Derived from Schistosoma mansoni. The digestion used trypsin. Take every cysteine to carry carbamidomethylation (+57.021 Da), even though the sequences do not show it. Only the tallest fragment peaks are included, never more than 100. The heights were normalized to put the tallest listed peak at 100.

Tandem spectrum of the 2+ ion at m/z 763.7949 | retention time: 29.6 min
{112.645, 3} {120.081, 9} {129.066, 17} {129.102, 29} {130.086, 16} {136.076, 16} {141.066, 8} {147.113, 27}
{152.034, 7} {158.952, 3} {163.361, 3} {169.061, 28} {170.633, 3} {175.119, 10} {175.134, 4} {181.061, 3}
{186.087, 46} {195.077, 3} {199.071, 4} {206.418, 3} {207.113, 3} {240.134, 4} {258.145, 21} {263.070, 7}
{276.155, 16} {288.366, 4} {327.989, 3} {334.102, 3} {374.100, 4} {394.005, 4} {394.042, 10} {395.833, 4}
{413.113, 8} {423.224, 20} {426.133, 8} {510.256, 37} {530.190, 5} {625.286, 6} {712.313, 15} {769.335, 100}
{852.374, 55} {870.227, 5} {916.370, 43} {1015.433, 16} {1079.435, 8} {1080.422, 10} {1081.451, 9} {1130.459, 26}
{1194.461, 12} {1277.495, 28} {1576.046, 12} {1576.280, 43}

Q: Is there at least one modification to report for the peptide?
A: Yes, namely oxidation on M3 and oxidation on M6.

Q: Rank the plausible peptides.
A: GQM[Oxidation]DYM[Oxidation]GSDSFEK
Match probability: 0.99

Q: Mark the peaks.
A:
769.335: y7+
852.374: y8-CH4SO+
186.087: b2+
916.370: y8+
510.256: y4+
129.102: y1-H2O+
1277.495: y11-CH4SO+
169.061: b2-NH3+
147.113: y1+
1130.459: y10-CH4SO+
258.145: y2-H2O+
423.224: y3+
1015.433: y9-CH4SO+
276.155: y2+
130.086: y1-NH3+
136.076: Imm-Y
712.313: y6+
1194.461: y10+
120.081: Imm-F
426.133: internal-M[Oxidation]DY
1079.435: y9+
263.070: internal-M[Oxidation]D
625.286: y5+

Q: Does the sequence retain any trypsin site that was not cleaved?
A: No site was missed.

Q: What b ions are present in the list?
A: b2.

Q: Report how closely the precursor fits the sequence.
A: Taking 763.7923 as the calculated m/z, the error equals +3.4 ppm.

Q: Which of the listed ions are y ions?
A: y1, y2, y3, y4, y5, y6, y7, y8, y9 and y10.